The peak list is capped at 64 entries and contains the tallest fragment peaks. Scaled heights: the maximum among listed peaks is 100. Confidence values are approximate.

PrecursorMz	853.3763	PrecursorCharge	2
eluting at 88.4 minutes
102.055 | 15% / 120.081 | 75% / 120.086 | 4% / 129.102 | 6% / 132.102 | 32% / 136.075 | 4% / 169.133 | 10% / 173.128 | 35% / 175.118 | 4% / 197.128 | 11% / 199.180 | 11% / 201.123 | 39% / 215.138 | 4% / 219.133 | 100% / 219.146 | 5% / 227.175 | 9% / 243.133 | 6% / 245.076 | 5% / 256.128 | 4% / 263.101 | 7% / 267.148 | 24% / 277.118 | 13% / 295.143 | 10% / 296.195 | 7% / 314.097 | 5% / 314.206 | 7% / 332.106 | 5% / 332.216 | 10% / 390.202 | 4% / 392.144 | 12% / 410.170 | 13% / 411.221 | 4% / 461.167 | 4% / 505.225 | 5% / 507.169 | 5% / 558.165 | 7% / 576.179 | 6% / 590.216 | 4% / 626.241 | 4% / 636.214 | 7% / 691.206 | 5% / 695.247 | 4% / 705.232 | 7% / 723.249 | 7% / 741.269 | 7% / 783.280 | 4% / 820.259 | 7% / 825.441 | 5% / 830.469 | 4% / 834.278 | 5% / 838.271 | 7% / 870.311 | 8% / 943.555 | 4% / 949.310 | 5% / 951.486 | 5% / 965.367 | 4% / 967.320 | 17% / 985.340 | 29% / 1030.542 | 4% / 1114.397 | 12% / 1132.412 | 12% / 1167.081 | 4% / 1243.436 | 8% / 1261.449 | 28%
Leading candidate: FFDSEDEDFEILSL 99%
Error: -1.5 ppm | Matched intensity: 73% | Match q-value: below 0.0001 | Species: Homo sapiens | Observed mass: 1704.738 Da | Residues the ladder does not order: S4-E5
Annotation:
imm. E: 102.055
imm. F: 120.081
y1+: 132.102
int. IL-CO: 199.180
y2-H2O+: 201.123
int. EI-CO: 215.138
y2+: 219.133
int. IL: 227.175
int. EI: 243.133
int. ED: 245.076
int. FD: 263.101
a2+: 267.148
int. FE: 277.118
b2+: 295.143
int. DSE-H2O: 314.097
y3-H2O+: 314.206
int. DSE: 332.106
y3+: 332.216
int. FEI: 390.202
int. EDF: 392.144
b3+: 410.170
int. DFEI: 505.225
int. DEDF: 507.169
b5+: 626.241
b6+: 741.269
b7+: 870.311
b8-H2O+: 967.320
b8+: 985.340
b9-H2O+: 1114.397
b9+: 1132.412
b10-H2O+: 1243.436
b10+: 1261.449

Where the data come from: Sample organism: Homo sapiens. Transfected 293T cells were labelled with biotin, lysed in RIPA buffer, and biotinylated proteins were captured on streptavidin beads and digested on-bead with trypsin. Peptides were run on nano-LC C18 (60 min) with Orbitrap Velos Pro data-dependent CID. Conditions of this sample: strain: HEK293T; material: cells, streptavidin pull-down of biotinylated proteins; treatment: biotin; dose: 500 µM biotin; time: 3 h biotin labelling; medium: DMEM with 10% fetal bovine serum. Cleaved with trypsin. Fragmentation was carried out by HCD, with LTQ Orbitrap Velos as the instrument.